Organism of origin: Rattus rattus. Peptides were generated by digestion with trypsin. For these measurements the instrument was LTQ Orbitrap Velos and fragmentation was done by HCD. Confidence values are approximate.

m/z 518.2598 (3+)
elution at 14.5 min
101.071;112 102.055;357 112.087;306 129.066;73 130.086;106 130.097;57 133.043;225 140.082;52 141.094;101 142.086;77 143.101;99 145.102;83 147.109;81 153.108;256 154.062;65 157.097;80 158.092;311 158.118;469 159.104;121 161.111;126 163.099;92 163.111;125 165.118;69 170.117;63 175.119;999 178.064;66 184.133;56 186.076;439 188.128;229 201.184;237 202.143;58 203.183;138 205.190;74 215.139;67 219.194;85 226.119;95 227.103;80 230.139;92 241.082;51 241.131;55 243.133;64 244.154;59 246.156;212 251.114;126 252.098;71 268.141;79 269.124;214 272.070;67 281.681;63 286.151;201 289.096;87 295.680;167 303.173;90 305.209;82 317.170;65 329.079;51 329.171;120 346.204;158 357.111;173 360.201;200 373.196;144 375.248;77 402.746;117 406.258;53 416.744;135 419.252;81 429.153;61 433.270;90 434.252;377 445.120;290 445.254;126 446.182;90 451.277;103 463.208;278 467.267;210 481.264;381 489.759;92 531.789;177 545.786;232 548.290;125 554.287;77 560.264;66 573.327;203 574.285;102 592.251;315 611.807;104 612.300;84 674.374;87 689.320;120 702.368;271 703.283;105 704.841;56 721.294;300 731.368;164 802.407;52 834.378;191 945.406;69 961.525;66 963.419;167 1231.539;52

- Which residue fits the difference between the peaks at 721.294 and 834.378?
  The residue matching the gap of 113.084 is leucine or isoleucine (L/I), residue mass 113.084.

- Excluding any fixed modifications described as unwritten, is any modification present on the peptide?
  Yes, namely an iTRAQ 8-plex tag on the N-terminus and carbamidomethylation on C7.

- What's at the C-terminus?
  Arginine, symbol R.

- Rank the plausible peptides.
    [iTRAQ8plex]-ERELEEC[Carbamidomethyl]QR 0.99

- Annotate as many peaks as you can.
  - y1, 175.119
- y2, 303.173
- y3, 463.208
- y4, 592.251
- y5, 721.294
- y6, 834.378
- y7, 963.419
- y8²⁺, 560.264
- b1, 434.252
- b2²⁺, 295.680
- b3²⁺, 360.201
- b4²⁺, 416.744
- b5, 961.525
- b5²⁺, 481.264
- b6²⁺, 545.786
- y1-NH3, 158.092
- y2-NH3, 286.151
- y3-NH3, 446.182
- y5-H2O, 703.283
- y7-H2O, 945.406
- b2-NH3, 573.327
- b3-NH3, 702.368
- a1, 406.258
- immonium Q, 101.071
- immonium E, 102.055
- immonium R-NH3, 112.087
- immonium C(cam), 133.043
- intact tag, 305.209

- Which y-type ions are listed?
  y1, y2, y3, y4, y5, y6, y7 and y8.

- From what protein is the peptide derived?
  E3 ubiquitin-protein ligase CHIP (Stub1, A6HD62, Rattus norvegicus), residues 175 to 183.

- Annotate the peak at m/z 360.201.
  The m/z 360.201 peak is b3²⁺, meaning the first 3 residues (ERE), charge 2+.

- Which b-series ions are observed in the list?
  b1, b2, b3, b4, b5 and b6.